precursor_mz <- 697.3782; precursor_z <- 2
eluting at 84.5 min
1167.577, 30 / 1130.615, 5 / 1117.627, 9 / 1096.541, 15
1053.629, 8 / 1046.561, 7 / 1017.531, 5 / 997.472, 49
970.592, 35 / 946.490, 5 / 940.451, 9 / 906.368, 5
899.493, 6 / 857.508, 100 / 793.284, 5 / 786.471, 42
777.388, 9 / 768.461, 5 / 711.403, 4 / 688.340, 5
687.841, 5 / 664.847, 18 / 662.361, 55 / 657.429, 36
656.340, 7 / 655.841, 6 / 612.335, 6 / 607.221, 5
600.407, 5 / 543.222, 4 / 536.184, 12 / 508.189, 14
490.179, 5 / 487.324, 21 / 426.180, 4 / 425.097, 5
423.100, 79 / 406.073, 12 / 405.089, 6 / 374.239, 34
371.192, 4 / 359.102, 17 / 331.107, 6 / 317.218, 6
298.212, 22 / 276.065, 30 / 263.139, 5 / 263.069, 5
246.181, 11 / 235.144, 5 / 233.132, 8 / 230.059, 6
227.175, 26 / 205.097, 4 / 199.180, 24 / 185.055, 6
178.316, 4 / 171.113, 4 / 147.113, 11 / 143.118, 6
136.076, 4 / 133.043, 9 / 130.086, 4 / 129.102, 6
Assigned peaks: 662.361: y6; 777.388: y7; 940.451: y8; 997.472: y9; 1096.541: y10; 1167.577: y11; 227.175: b2; 298.212: b3; 199.180: a2; 136.076: imm. Y
Shortlist: {"LIAVGYDPVYGAR": "99%"}
Modified residues: none | Molecular formula: C65H100N16O18 | Calculated mass: 1392.7402 Da | Explained intensity: 26% | Residues whose order the peaks leave open: P8-R13

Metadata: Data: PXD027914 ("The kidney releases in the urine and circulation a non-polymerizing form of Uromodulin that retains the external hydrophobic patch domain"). The digest was prepared with trypsin. The fragmentation method was HCD.